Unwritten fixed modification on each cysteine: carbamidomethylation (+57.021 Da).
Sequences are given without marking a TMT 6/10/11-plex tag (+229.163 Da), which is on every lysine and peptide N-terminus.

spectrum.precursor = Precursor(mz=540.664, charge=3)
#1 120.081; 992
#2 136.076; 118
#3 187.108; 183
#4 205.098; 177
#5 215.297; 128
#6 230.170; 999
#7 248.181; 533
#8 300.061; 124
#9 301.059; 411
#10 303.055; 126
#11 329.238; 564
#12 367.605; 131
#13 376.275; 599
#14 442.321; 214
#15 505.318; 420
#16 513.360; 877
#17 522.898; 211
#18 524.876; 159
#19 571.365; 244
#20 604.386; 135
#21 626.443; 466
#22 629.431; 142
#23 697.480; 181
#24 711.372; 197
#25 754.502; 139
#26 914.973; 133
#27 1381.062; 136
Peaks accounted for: 120.081 imm. F, 205.098 internal GF, 230.170 intact tag, 329.238 b1, 376.275 y1, 442.321 b2, 505.318 y2, 513.360 b3, 604.386 y3, 626.443 b4, 697.480 b5, 754.502 b6
Peptide call: VLALAGFDVEK
Chance of being right: 99%
Explained intensity: 66%
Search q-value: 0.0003
From protein: Protein LZIC (Lzic, Q8K3C3)
Protein's organism: Mus musculus
Neutral mass: 1618.970 Da
Order not shown by the fragments: F7-D8

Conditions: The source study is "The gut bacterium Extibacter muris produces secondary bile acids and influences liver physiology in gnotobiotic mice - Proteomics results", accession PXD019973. Sample species: Mus musculus. Experimental condition: material: liver. Proteins were digested with trypsin. Which instrument? Q Exactive HF.